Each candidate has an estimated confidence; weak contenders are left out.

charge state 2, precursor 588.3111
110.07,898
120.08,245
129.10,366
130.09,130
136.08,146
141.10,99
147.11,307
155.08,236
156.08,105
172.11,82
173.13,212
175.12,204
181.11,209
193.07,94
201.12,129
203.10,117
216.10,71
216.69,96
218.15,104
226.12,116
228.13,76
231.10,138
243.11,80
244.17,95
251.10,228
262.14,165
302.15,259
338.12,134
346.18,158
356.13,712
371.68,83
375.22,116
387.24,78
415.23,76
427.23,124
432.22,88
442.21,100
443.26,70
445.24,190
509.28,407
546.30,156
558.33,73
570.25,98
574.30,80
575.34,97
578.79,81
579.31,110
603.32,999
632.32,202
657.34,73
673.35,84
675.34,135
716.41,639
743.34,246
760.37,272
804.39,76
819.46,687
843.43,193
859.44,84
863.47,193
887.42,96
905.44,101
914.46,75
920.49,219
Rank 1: TGPGFLGGGASVR
ID confidence: 99%
Modifications: none
Monoisotopic mass: 1174.6095 Da
Precursor error: -1.5 ppm
Bond coverage: 7 of 12
Observed mass: 1174.608 Da
Order taken from the database: T1-G2, G8-V12
Fragment assignments: 175.12 y1, 546.30 y6, 603.32 y7, 716.41 y8, 863.47 y9, 920.49 y10, 509.28 y11(2+), 415.23 y4-17, 442.21 b5-18, 228.13 a3, 579.31 p-18(2+), 216.10 internal GAS, 243.11 internal GGGA, 302.15 internal PGF, 120.08 Imm-F

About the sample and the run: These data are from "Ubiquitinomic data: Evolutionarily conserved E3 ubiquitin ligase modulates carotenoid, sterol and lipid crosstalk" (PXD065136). Origin (species): Phaffia rhodozyma. Recorded for this sample: strain: CBS 6938; material: cells; time: 12 h culture; extract: K-ε-GG ubiquitin remnant peptide enrichment. Protease for the digest: trypsin. Acquisition details: instrument Q Exactive HF-X, fragmentation HCD.